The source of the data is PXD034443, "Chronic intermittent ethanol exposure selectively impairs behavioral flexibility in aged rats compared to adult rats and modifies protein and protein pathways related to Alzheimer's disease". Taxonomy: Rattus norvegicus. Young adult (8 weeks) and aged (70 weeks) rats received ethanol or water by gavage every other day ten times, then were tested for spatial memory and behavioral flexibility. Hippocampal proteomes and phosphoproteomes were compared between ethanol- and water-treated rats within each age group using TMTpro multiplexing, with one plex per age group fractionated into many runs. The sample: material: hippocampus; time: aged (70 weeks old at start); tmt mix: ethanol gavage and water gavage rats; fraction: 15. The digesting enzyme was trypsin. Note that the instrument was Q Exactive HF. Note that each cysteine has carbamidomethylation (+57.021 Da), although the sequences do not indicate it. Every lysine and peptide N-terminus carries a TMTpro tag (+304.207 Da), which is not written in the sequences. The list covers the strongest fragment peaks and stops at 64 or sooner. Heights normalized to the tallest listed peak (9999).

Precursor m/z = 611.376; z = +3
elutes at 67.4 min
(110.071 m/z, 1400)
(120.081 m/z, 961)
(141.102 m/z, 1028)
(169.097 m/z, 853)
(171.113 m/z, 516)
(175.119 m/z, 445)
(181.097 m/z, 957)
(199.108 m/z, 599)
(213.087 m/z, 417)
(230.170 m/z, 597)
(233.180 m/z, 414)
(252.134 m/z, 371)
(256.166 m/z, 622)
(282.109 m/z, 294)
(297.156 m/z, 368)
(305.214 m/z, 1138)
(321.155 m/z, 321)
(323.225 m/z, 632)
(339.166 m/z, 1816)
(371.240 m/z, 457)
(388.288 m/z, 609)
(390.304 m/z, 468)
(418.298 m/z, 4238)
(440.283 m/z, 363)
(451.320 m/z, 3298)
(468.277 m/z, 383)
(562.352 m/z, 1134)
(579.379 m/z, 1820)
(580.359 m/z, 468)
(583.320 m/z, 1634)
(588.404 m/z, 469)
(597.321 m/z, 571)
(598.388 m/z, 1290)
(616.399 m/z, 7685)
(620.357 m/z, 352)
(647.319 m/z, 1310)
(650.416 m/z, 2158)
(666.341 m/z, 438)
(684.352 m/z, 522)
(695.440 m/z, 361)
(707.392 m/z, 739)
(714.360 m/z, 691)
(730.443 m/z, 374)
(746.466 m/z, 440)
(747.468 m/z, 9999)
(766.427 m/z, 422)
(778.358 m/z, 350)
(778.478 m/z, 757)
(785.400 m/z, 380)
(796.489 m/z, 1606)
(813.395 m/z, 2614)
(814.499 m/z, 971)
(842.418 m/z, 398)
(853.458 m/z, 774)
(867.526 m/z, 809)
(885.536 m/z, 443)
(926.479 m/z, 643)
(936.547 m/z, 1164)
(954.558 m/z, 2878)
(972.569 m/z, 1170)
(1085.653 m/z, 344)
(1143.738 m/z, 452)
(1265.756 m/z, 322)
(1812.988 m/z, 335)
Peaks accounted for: 451.320 [y1 +K], 579.379 [y2 +Q], 650.416 [y3 +A], 747.468 [y4 +P], 418.298 [b1 +L], 616.399 [b3 +PT], 814.499 [b5 +PT], 885.536 [b6 +A], 972.569 [b7 +S], 1085.653 [b8 +L], 562.352 [y2-NH3], 730.443 [y4-NH3], 598.388 [b3-H2O], 695.440 [b4-H2O], 796.489 [b5-H2O], 867.526 [b6-H2O], 954.558 [b7-H2O], 390.304 [a1], 588.404 [a3], 141.102 [PA-CO internal], 169.097 [PA internal], 171.113 [PT-CO internal], 181.097 [PT-H2O internal], 199.108 [PT internal], 297.156 [PAQ internal], 305.214 [cleaved tag]
Best candidate: LPTPTASLPAQK, 99%
Mods: only the fixed ones | Calculated monoisotopic mass: 1831.1064 Da | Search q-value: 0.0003 | Precursor neutral mass: 1831.106 Da